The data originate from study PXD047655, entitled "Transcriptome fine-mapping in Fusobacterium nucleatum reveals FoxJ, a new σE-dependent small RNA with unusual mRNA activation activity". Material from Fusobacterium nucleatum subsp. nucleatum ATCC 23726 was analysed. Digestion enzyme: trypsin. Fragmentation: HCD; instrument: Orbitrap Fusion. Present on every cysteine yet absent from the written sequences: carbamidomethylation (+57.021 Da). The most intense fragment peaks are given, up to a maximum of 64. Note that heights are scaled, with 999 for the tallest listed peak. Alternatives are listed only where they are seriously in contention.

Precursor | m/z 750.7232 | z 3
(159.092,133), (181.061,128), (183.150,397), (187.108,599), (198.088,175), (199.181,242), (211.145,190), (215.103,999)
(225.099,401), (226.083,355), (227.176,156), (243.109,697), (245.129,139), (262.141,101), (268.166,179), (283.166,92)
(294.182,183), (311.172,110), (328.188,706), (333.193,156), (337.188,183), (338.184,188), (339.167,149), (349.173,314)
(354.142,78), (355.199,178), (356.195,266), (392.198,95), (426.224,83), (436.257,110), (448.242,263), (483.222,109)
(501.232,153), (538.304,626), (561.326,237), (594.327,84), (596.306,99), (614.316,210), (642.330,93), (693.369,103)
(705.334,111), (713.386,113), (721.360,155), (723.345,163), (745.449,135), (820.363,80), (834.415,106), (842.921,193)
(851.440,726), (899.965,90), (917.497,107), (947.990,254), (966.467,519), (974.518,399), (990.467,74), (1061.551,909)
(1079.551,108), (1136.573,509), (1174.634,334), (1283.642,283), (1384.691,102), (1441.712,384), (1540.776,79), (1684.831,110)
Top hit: QNLPLGSVGTFGIDGTFRQDK
Confidence: 99%
Competing matches: none
Formula: C99H156N28O32
Monoisotopic mass: 2249.1440 Da
Precursor mass error: +1.7 ppm
Bonds covered: 14 of 20
Observed mass: 2249.148 Da
Residues the ladder does not order: P4-L5, G6-S7, G15-T16, F17-Q19, D20-K21
Matched peaks: 1061.55 [y(20)++], 851.44 [y(7)], 243.11 [b(2)], 187.11 [int(SV)], 966.47 [y(8)], 1136.57 [y(10)], 225.10 [b(2)-H2O], 183.15 [int(LP-CO)], 1441.71 [y(13)], 226.08 [b(2)-NH3], 1283.64 [y(11)], 356.20 [b(3)], 947.99 [y(18)++], 842.92 [y(16)++], 211.15 [int(LP)], 338.18 [b(3)-H2O], 268.17 [int(PLG)], 355.20 [int(PLGS)], 721.36 [y(13)++], 339.17 [b(3)-NH3], 1684.83 [y(16)], 1079.55 [y(9)], 834.42 [y(7)-NH3], 693.37 [y(5)], 1384.69 [y(12)], 262.14 [y(2)], 642.33 [y(11)++], 426.22 [y(7)++], 1540.78 [y(14)]
Probable second peptide in the scan: DVLLSGGDALLVSDK (2+, m/z 751.41): 215.10 [b(2)], 328.19 [b(3)], 349.17 [y(3)], 448.24 [y(4)], 561.33 [y(5)], 745.45 [y(7)], 917.50 [y(9)], 974.52 [y(10)], 1174.63 [y(12)]